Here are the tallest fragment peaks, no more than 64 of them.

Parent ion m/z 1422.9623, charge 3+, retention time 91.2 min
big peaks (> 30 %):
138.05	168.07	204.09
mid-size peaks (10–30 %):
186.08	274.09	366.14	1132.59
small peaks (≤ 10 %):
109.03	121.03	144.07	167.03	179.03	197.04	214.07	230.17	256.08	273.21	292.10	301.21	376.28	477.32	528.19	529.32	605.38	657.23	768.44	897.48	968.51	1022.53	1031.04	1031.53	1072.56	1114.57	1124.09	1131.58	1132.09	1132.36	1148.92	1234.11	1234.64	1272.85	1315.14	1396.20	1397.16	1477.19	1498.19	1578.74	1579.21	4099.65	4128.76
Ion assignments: 376.28 y1; 477.32 y2; 605.38 y3; 768.44 y4; 897.48 y5; 1131.58 y7; 301.21 b1; 529.32 b3; 273.21 a1; 138.05 ox HexNAc fragment; 144.07 ox HexNAc fragment; 168.07 ox HexNAc-2H2O; 186.08 ox HexNAc-H2O; 204.09 ox HexNAc; 274.09 ox NeuAc-H2O; 292.10 ox NeuAc; 366.14 ox HexHexNAc; 528.19 ox Hex2HexNAc; 657.23 ox HexHexNAcNeuAc; 1031.04 Y0^2; 1132.59 Y1^2; 230.17 tag ion
Candidate sequences:
- [TMT6plex]-ALDN[Glycan:HexNAc4Hex5NeuAc2]SSLYAEYQTK[TMT6plex] isolated at M+1: 90%
Elemental formula: C170[13C]8H283N25[15N]2O91
Calculated mass: 4264.8556 Da
Explained intensity: 86%
Bonds covered: 8 of 13
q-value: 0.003

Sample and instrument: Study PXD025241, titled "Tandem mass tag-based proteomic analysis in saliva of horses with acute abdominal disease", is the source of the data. The biological material was derived from Equus caballus. The sample: material: saliva; mixed conditions: acute abdominal disease and healthy horses with pooled internal standard. For digestion, trypsin was used. Spectra from Q Exactive Plus.